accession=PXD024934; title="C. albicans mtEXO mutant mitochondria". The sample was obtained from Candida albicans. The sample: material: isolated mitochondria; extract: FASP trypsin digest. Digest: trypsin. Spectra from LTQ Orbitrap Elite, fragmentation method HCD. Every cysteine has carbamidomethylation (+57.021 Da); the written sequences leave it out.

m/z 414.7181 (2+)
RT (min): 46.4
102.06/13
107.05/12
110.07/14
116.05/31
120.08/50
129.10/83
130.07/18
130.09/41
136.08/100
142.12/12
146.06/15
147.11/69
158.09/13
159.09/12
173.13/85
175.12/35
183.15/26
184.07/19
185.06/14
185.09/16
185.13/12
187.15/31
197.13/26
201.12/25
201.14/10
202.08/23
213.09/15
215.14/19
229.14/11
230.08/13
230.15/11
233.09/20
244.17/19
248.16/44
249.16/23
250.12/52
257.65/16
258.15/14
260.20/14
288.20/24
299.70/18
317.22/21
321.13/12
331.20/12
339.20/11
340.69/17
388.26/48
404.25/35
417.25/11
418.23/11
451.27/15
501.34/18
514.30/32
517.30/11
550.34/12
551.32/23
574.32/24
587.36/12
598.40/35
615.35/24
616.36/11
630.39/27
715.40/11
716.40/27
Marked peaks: y1 +K (147.11), y2 +T (248.16), y4 +GV (404.25), y5 +F (551.32), y1-H2O (129.10), y1-NH3 (130.09), y2-H2O (230.15), a2 (250.12), int. GVT (258.15), immonium F (120.08), immonium Y (136.08)
Rank 1: NYFGVTK
Confidence in the match: 95%
Mods: none
Precursor error: +4.7 ppm
Bonds covered: 4 of 6
Protein match: Mitochondrial thiamine pyrophosphate carrier 1 (CAALFM_CR05480WA, A0A1D8PT04)
Protein positions: 95-101
Observed mass: 827.422 Da
Order taken from the database: N1-Y2, G4-V5
Probably co-isolated: ITTPELR (2+), giving y1 (175.12), b2 (215.14), y2 (288.20), y3 (417.25), y4 (514.30), y5 (615.35), y6 (716.40)